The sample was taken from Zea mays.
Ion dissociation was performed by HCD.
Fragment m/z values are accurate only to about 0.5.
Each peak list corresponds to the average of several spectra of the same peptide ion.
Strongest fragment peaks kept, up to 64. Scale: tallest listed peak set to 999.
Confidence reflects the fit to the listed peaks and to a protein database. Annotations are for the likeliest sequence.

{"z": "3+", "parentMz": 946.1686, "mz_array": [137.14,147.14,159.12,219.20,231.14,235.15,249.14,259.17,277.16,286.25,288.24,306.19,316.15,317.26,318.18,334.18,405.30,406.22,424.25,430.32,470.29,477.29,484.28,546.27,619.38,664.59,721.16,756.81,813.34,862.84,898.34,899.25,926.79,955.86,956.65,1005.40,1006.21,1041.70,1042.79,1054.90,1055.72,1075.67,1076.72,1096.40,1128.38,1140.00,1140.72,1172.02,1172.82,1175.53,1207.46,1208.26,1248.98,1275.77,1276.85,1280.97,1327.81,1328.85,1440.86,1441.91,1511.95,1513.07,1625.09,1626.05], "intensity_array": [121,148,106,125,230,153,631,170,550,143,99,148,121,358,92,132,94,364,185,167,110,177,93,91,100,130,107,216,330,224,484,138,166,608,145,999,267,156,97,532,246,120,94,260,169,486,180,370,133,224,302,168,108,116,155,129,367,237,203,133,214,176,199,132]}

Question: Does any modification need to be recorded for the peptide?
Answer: Reportable modification: yes; oxidation on M6.

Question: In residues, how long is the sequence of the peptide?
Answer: 26 amino acid residues.

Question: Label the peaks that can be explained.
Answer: 147.14 [y1 +K], 317.26 [y3 +GI], 159.12 [y3++], 430.32 [y4 +I], 926.79 [y8], 1041.70 [y9 +D], 1327.81 [y12 +GND], 1440.86 [y13 +I], 721.16 [y13++], 1511.95 [y14 +A], 756.81 [y14++], 1625.09 [y15 +L], 813.34 [y15++], 862.84 [y16++ +V], 1005.40 [y19++ +VDA], 1054.90 [y20++ +V], 1128.38 [y21++ +M[+15.9949]], 1172.02 [y22++ +S], 1207.46 [y23++ +A], 1280.97 [y24++ +F], 277.16 [b2 +EF], 424.25 [b3 +F], 259.17 [b2-H2O], 406.22 [b3-H2O], 477.29 [b4-H2O], 249.14 [a2], 664.59 [y12++ or y19-H2O+++], 898.34 [y17++ or b17++], 955.86 [y18++ or b18++], 1042.79 [y9 iso1], 1328.85 [y12 iso1], 1441.91 [y13 iso1], 1513.07 [y14 iso1], 1626.05 [y15 iso1]

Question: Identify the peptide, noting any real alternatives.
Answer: EFFASM[+15.9949]VVDAVLAIGNDDRLNLIGIK
Est. probability: 99%

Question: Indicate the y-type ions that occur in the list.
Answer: y1, y3, y4, y8, y9, y12, y13, y14, y15, y16, y19, y20, y21, y22, y23 and y24.